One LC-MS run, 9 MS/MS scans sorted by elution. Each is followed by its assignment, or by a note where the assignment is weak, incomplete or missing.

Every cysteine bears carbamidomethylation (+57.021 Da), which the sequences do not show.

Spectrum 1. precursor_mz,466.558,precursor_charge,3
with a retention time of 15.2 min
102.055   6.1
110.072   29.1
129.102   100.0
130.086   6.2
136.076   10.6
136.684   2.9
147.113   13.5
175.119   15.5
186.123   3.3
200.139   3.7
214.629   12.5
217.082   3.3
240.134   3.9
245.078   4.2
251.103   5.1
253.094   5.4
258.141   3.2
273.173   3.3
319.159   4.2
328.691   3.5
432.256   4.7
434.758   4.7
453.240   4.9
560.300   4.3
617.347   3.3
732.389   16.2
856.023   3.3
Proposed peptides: no reliable match
Neutral mass: 1396.652 Da

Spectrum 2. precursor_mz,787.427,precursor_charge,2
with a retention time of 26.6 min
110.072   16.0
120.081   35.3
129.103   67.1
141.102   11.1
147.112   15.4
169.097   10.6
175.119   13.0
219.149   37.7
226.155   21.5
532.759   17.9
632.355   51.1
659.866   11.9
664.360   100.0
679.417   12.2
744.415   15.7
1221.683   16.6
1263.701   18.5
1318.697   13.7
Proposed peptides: not identified
Neutral mass: 1572.839 Da

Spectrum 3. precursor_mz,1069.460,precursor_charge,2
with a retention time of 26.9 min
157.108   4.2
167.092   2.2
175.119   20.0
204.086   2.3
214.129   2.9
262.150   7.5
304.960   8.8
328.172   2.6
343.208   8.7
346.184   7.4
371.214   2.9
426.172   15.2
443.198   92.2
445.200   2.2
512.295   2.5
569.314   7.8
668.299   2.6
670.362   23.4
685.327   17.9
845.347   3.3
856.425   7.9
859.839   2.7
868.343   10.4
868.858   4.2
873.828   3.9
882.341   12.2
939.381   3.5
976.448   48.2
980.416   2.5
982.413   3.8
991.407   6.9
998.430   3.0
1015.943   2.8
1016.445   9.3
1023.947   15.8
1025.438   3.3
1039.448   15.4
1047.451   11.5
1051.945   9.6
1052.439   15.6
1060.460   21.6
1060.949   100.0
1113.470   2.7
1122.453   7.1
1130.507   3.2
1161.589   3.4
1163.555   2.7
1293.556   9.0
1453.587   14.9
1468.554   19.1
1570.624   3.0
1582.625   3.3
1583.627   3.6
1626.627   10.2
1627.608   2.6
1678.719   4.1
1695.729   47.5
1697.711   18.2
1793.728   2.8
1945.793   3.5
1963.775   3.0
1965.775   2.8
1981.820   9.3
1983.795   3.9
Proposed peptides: unknown
Neutral mass: 2136.905 Da

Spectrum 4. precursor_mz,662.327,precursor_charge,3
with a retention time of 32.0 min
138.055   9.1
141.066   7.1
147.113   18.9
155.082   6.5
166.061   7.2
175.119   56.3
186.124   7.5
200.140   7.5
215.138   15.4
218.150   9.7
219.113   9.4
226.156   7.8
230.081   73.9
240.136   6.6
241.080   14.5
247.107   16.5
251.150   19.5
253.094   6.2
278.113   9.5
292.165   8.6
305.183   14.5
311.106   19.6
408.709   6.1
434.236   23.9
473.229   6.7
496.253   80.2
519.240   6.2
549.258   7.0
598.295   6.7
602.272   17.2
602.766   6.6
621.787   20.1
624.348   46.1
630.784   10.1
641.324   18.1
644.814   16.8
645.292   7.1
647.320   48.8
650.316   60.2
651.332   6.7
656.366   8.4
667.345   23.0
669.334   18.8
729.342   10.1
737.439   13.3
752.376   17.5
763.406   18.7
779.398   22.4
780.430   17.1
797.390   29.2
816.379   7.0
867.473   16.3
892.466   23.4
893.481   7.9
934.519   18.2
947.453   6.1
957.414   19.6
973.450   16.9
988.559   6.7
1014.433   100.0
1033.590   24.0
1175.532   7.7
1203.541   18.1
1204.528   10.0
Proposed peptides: not identified
Neutral mass: 1983.959 Da

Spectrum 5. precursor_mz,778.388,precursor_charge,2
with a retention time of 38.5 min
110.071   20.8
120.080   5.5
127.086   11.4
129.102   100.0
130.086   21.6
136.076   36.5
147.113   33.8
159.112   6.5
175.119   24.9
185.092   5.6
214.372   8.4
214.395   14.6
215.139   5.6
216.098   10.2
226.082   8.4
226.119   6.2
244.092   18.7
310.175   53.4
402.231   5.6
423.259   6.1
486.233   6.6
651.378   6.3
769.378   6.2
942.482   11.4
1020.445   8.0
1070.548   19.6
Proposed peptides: {"NENKQYQDLIYK": "95%"}
Calculated monoisotopic mass: 1554.7678 Da
Neutral mass: 1554.761 Da
Peak labels:
y1-H2O+: 129.102
y1-NH3+: 130.086
Y immonium: 136.076
y1+: 147.113
a2+: 216.098
b2-H2O+: 226.082
b2+: 244.092
y2+: 310.175
y3+: 423.259
b4+: 486.233
y5+: 651.378
parent-H2O++: 769.378
y7+: 942.482
b8+: 1020.445
y8+: 1070.548

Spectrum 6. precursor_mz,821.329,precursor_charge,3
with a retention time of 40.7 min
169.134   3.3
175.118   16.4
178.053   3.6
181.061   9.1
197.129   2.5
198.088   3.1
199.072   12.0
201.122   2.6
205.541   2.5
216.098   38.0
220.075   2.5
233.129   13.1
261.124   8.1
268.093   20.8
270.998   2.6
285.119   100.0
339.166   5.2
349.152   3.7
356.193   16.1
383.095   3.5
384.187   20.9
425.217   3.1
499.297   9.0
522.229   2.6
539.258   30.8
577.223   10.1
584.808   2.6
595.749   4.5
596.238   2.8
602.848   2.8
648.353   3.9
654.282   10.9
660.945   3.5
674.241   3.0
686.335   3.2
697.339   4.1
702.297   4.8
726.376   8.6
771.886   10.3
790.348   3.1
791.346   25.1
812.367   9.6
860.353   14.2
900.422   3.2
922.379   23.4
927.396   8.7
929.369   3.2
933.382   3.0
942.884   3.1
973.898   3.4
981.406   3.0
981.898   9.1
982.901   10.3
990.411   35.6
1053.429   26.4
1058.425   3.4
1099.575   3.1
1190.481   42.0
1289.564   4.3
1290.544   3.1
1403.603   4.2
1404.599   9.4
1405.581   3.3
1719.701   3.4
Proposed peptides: no reliable match
Neutral mass: 2460.965 Da

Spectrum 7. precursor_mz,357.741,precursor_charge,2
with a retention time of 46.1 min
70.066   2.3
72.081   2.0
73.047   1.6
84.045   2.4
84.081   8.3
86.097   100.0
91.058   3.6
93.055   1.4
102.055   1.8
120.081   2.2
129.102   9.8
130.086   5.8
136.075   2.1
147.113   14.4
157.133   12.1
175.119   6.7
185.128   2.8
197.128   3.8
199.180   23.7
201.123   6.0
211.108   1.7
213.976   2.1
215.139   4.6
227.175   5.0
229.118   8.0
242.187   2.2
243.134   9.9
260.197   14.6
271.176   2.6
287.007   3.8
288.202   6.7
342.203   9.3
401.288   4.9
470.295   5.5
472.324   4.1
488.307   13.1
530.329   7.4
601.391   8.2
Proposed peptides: unknown
Neutral mass: 713.467 Da

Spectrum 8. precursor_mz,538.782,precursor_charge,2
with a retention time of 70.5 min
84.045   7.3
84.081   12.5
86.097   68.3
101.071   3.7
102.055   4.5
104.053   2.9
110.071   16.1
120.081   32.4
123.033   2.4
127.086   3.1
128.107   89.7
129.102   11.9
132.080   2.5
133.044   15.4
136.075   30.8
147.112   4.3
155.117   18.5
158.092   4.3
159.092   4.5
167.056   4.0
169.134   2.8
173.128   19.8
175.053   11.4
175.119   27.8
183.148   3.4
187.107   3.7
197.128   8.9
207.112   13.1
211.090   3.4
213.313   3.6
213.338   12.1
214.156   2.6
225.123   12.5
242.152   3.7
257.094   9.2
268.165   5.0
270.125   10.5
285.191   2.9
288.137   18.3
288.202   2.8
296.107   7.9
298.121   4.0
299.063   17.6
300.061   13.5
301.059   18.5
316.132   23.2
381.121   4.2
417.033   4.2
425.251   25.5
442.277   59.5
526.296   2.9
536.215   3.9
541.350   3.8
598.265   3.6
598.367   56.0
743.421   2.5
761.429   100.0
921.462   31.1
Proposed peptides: unidentified
Neutral mass: 1075.549 Da

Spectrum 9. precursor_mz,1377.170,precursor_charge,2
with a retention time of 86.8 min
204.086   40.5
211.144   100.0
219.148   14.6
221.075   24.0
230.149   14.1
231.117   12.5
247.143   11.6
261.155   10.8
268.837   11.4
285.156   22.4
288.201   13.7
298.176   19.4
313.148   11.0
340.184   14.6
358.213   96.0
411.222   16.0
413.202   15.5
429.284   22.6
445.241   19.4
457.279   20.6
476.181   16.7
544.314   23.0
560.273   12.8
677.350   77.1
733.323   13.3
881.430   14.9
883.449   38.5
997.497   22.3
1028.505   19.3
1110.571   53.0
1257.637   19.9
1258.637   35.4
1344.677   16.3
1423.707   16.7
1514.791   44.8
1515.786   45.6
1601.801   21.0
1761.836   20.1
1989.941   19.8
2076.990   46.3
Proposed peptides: {"TKPLEANEGGLFSGLSCLDSPLFVSD": "90%"}
Calculated monoisotopic mass: 2752.3266 Da
Neutral mass: 2752.325 Da
Peak labels:
int PL: 211.144
int FV-CO: 219.148
y2+: 221.075
b2+: 230.149
int FV: 247.143
int SPL: 298.176
int PLE: 340.184
int PLF: 358.213
int PLEA: 411.222
int LDSP: 413.202
int SPLF: 445.241
int PLFV: 457.279
int SCLD: 476.181
int PLFVS: 544.314
y6+: 677.350
b17++: 881.430
b8+: 883.449
b10+: 997.497
b11+: 1110.571
b12+: 1257.637
b24-NH3++: 1258.637
b13+: 1344.677
b15+: 1514.791
b15+ isotope: 1515.786
b16+: 1601.801
b17+: 1761.836
b19+: 1989.941
b20+: 2076.990

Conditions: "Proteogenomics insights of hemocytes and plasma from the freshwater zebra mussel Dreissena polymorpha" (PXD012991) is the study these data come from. Taxonomy: Dreissena polymorpha. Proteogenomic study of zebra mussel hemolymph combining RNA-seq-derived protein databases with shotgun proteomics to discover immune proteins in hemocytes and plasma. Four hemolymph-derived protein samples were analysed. Peptides were generated by digestion with trypsin. Acquisition instrument: Q Exactive.